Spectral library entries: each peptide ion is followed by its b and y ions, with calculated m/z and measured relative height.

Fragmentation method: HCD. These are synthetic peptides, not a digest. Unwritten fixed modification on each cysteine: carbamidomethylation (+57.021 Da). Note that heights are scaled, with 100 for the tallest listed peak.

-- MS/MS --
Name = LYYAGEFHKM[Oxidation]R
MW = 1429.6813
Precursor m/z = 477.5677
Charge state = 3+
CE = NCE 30
|M/Z|INTENSITY|Annotation|
|---:|---:|---:|
|175.119|28|y1|
|277.155|40|b2|
|367.692|10|y5²⁺|
|450.249|12|y3|
|460.724|38|y7²⁺|
|496.243|52|y8²⁺|
|577.774|100|y9²⁺|
|587.308|10|y4|
|659.306|23|y10²⁺|
|734.377|15|y5|
|920.441|16|y7|
|991.478|10|y8|

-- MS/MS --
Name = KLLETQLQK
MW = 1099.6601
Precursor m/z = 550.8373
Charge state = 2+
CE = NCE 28
|M/Z|INTENSITY|Annotation|
|---:|---:|---:|
|147.113|17|y1|
|242.186|12|b2|
|275.171|9|y2|
|355.270|9|b3|
|357.213|1|b6²⁺|
|388.255|7|y3|
|413.755|1|b7²⁺|
|430.248|1|y7²⁺|
|477.785|1|b8²⁺|
|484.313|5|b4|
|516.314|4|y4|
|617.362|20|y5|
|713.419|13|b6|
|746.404|31|y6|
|826.503|17|b7|
|859.488|100|y7|
|954.562|14|b8|
|972.572|61|y8|

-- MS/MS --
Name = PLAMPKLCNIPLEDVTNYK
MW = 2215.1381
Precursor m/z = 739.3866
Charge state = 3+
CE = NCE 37
|M/Z|INTENSITY|Annotation|
|---:|---:|---:|
|147.113|12|y1|
|211.144|43|b2|
|263.137|3|y4²⁺|
|282.181|38|b3|
|310.176|14|y2|
|413.222|7|b4|
|424.219|10|y3|
|510.274|4|b5|
|525.267|20|y4|
|624.335|10|y5|
|739.362|100|y6|
|751.453|5|b7|
|789.895|3|y13²⁺|
|868.405|15|y7|
|902.469|4|y15²⁺|
|981.489|9|y8|
|1025.527|13|b9|
|1078.542|36|y9|
|1138.611|5|b10|

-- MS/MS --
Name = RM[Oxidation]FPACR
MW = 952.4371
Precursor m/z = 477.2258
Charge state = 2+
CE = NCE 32
|M/Z|INTENSITY|Annotation|
|---:|---:|---:|
|175.119|100|y1|
|274.636|17|b4²⁺|
|390.170|29|b6²⁺|
|451.212|23|b3|
|503.239|48|y4|
|619.302|44|b5|
|650.308|46|y5|
|779.333|18|b6|
|797.343|27|y6|

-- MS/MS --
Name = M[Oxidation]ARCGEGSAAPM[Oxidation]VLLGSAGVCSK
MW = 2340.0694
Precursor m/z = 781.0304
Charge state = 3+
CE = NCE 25
|M/Z|INTENSITY|Annotation|
|---:|---:|---:|
|147.113|5|y1|
|394.175|18|y3|
|433.168|11|b8²⁺|
|468.687|18|b9²⁺|
|493.244|8|y4|
|496.266|3|y10²⁺|
|504.205|15|b10²⁺|
|550.265|18|y5|
|552.732|4|b11²⁺|
|621.302|9|y6|
|626.249|20|b12²⁺|
|667.844|100|y13²⁺|
|675.784|44|b13²⁺|
|703.363|4|y14²⁺|
|708.334|22|y7|
|732.326|40|b14²⁺|
|765.356|88|y8|
|788.868|23|b15²⁺|
|817.378|6|b16²⁺|
|865.329|5|b8|
|878.440|50|y9|
|936.366|15|b9|
|974.458|5|b20²⁺|
|991.524|24|y10|
|1007.403|99|b10|
|1090.593|9|y11|
|1334.681|24|y13|

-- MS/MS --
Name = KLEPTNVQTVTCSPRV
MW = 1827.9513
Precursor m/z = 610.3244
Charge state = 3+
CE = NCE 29
|M/Z|INTENSITY|Annotation|
|---:|---:|---:|
|118.086|5|y1|
|242.186|2|b2|
|309.655|5|y5²⁺|
|360.179|12|y6²⁺|
|371.229|35|b3|
|391.724|9|b7²⁺|
|455.753|3|b8²⁺|
|458.272|18|y4|
|506.277|11|b9²⁺|
|569.329|5|b5|
|606.335|6|b11²⁺|
|618.303|37|y5|
|683.372|42|b6|
|719.350|100|y6|
|729.867|4|b13²⁺|
|729.872|4|y13²⁺|
|782.441|24|b7|
|818.419|29|y7|
|910.499|11|b8|
|919.467|45|y8|
|1011.547|10|b9|
|1047.525|10|y9|
|1110.615|4|b10|

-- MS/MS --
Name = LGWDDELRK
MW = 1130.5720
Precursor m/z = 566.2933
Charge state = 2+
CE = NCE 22
|M/Z|INTENSITY|Annotation|
|---:|---:|---:|
|147.113|14|y1|
|171.113|6|b2|
|357.192|11|b3|
|472.219|18|b4|
|481.241|100|y7²⁺|
|509.751|89|y8²⁺|
|545.341|19|y4|
|587.246|9|b5|
|660.367|29|y5|
|775.394|40|y6|
|961.474|13|y7|
|985.474|13|b8|
|1018.495|15|y8|

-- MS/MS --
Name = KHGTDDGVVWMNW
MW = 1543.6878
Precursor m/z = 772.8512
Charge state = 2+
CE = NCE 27
|M/Z|INTENSITY|Annotation|
|---:|---:|---:|
|205.097|39|y1|
|266.161|9|b2|
|319.140|81|y2|
|405.691|3|b8²⁺|
|450.181|22|y3|
|455.225|6|b9²⁺|
|539.257|15|b5|
|548.265|44|b10²⁺|
|613.785|32|b11²⁺|
|636.260|21|y4|
|654.284|23|b6|
|670.806|30|b12²⁺|
|735.328|4|y5|
|810.374|34|b8|
|891.418|17|y7|
|909.442|100|b9|
|1095.522|46|b10|
|1226.562|49|b11|
|1340.605|7|b12|

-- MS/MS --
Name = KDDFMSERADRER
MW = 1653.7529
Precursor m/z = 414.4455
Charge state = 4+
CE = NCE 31
|M/Z|INTENSITY|Annotation|
|---:|---:|---:|
|175.119|6|y1|
|230.635|8|y3²⁺|
|244.129|1|b2|
|268.147|2|y6³⁺|
|288.148|1|y4²⁺|
|304.162|1|y2|
|311.162|1|y7³⁺|
|323.667|1|y5²⁺|
|340.172|1|y8³⁺|
|359.156|1|b3|
|383.853|3|y9³⁺|
|401.718|3|y6²⁺|
|432.875|38|y10³⁺|
|451.207|1|b11³⁺|
|460.263|1|y3|
|466.239|1|y7²⁺|
|471.218|30|y11³⁺|
|494.221|1|b12³⁺|
|505.224|1|b8²⁺|
|506.225|1|b4|
|509.560|100|y12³⁺|
|509.755|8|y8²⁺|
|575.275|8|y9²⁺|
|598.256|1|b10²⁺|
|648.809|4|y10²⁺|
|676.307|1|b11²⁺|
|706.323|1|y11²⁺|

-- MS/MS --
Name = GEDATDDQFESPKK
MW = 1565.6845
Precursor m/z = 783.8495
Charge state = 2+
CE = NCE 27
|M/Z|INTENSITY|Annotation|
|---:|---:|---:|
|147.113|16|y1|
|187.071|47|b2|
|275.208|7|y2|
|302.098|79|b3|
|372.261|62|y3|
|373.135|33|b4|
|459.293|75|y4|
|474.183|21|b5|
|489.748|3|y8²⁺|
|547.262|4|y9²⁺|
|588.335|24|y5|
|589.210|10|b6|
|597.786|30|y10²⁺|
|633.304|72|y11²⁺|
|690.818|100|y12²⁺|
|704.237|15|b7|
|735.404|33|y6|
|755.339|11|y13²⁺|
|832.296|9|b8|
|863.462|40|y7|
|978.489|53|y8|
|1093.516|94|y9|
|1108.406|12|b10|
|1194.564|100|y10|
|1265.601|25|y11|
|1380.628|29|y12|
|1420.586|5|b13|

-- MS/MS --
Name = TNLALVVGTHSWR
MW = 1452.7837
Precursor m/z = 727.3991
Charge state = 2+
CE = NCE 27
|M/Z|INTENSITY|Annotation|
|---:|---:|---:|
|175.119|8|y1|
|216.098|47|b2|
|329.182|44|b3|
|361.198|2|y2|
|400.219|40|b4|
|448.230|10|y3|
|513.303|30|b5|
|527.793|6|y9²⁺|
|563.312|15|y10²⁺|
|585.289|14|y4|
|612.372|21|b6|
|619.854|23|y11²⁺|
|676.875|6|y12²⁺|
|686.337|14|y5|
|711.440|7|b7|
|743.358|87|y6|
|842.427|100|y7|
|941.495|78|y8|
|1006.568|2|b10|
|1054.579|58|y9|
|1125.616|42|y10|
|1238.700|10|y11|

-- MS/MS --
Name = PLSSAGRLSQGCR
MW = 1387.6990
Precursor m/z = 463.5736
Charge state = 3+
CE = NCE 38
|M/Z|INTENSITY|Annotation|
|---:|---:|---:|
|175.119|17|y1|
|211.144|8|b2|
|335.150|2|y2|
|392.171|6|y3|
|438.727|1|y7²⁺|
|467.238|3|y8²⁺|
|502.756|7|y9²⁺|
|520.230|4|y4|
|546.272|13|y10²⁺|
|589.788|100|y11²⁺|
|607.262|16|y5|
|646.330|56|y12²⁺|
|720.346|18|y6|

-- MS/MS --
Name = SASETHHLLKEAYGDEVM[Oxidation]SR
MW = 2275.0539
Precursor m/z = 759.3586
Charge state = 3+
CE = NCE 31
|M/Z|INTENSITY|Annotation|
|---:|---:|---:|
|159.076|30|b2|
|175.119|12|y1|
|552.793|10|b10²⁺|
|613.258|12|b6|
|617.315|36|b11²⁺|
|637.297|11|y5|
|650.796|11|y11²⁺|
|652.833|47|b12²⁺|
|734.365|13|b13²⁺|
|750.317|48|b7|
|809.346|100|y7|
|832.409|32|y14²⁺|
|863.401|36|b8|
|900.939|14|y15²⁺|
|934.445|11|b17²⁺|
|972.409|52|y8|
|976.485|46|b9|
|1043.446|48|y9|
|1059.500|14|y18²⁺|
|1172.489|31|y10|

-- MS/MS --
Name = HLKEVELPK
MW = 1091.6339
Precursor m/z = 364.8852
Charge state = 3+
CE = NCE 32
|M/Z|INTENSITY|Annotation|
|---:|---:|---:|
|147.113|26|y1|
|190.126|1|b3²⁺|
|244.166|100|y2|
|251.150|49|b2|
|254.648|14|b4²⁺|
|293.184|1|y5²⁺|
|304.182|6|b5²⁺|
|357.250|12|y3|
|368.703|6|b6²⁺|
|379.245|6|b3|
|421.753|1|y7²⁺|
|425.245|5|b7²⁺|
|473.771|1|b8²⁺|
|486.292|8|y4|
|508.288|8|b4|
|585.361|5|y5|
|607.356|4|b5|
|714.403|3|y6|
|736.399|9|b6|
|842.498|1|y7|
|849.483|3|b7|